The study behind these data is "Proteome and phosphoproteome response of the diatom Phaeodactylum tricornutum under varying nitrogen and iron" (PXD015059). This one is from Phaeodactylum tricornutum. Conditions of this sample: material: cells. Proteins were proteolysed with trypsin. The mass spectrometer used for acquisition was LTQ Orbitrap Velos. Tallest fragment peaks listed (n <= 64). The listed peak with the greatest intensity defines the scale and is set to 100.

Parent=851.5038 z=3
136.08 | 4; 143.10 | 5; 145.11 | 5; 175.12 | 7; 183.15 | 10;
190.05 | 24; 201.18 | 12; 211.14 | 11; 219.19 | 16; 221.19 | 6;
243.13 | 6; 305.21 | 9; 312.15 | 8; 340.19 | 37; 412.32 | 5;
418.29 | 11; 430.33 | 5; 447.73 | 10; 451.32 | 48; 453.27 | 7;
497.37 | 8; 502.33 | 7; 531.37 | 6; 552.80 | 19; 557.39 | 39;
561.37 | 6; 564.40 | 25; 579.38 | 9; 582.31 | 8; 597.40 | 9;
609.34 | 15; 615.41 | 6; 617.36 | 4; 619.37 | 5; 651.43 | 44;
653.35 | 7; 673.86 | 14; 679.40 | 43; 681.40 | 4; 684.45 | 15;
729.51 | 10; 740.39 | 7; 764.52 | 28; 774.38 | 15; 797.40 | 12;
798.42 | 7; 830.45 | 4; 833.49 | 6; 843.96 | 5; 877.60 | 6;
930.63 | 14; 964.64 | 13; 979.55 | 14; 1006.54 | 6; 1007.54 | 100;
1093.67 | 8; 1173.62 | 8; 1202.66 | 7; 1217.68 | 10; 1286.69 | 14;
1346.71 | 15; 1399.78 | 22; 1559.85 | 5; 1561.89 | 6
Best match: [iTRAQ8plex]-NSFSGPLPLELESLLSLK[iTRAQ8plex]
Match confidence: 99%
Error: +6.8 ppm
Intensity explained: 45%
Bond coverage: 13 of 17
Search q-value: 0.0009
Protein: Uncharacterized protein (PHATRDRAFT_107, B7FQB6)
Protein positions: 421-438
Precursor neutral mass: 2551.490 Da
Order taken from the database: N1-F3, P6-L7, P8-L9
Ion assignments: b7 = 1007.54; y1 = 451.32; y3 = 651.43; internal PLE = 340.19; y4 = 764.52; y2 = 564.40; b10 = 1346.71; a7 = 979.55; y6 = 964.64; b5 = 797.40; b9 = 1217.68; whole tag = 305.21; internal PLELE = 582.31; y7 = 1093.67; internal LPLE = 453.27; b3 = 653.35; b4 = 740.39; y5 = 877.60